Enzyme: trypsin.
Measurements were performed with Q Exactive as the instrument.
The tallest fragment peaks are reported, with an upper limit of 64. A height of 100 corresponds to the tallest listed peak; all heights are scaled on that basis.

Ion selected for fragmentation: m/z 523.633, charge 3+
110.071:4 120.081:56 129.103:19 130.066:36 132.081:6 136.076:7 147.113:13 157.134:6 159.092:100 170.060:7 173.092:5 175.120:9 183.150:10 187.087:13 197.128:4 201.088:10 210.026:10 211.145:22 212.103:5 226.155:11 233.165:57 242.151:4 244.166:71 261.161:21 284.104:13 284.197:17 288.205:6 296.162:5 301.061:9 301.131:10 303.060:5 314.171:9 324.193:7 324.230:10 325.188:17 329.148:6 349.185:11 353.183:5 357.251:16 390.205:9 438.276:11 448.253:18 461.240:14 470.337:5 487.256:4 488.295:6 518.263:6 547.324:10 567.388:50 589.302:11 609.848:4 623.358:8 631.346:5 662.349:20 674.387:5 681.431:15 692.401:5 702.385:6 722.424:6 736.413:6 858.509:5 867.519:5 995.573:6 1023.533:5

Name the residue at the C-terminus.
K (lysine).

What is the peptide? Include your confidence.
FIEAIGAWNPLLPK
Estimated confidence: high
Alternative assignments: none

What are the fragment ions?
159.092 (immonium W), 244.166 (y(2)), 233.165 (a(2)), 120.081 (immonium F), 567.388 (y(5)), 211.145 (internal-PL), 261.161 (b(2)), 129.103 (y(1)-H2O), 325.188 (internal-NPL), 284.197 (y(5)++), 357.251 (y(3)), 681.431 (y(6)), 461.240 (b(4)), 147.113 (y(1)), 226.155 (y(2)-H2O), 438.276 (internal-NPLL), 183.150 (internal-PL-CO), 301.131 (internal-WN), 201.088 (internal-EA), 324.230 (internal-PLL), 314.171 (internal-IEA), 390.205 (b(3)), 702.385 (b(7)), 995.573 (y(9)), 212.103 (internal-NP), 867.519 (y(7)), 674.387 (a(7)), 470.337 (y(4)), 296.162 (internal-IEA-H2O), 173.092 (internal-EA-CO), 631.346 (b(6)), 242.151 (internal-AIG)

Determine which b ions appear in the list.
b2, b3, b4, b6 and b7.

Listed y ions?
y1, y2, y3, y4, y5, y6, y7 and y9.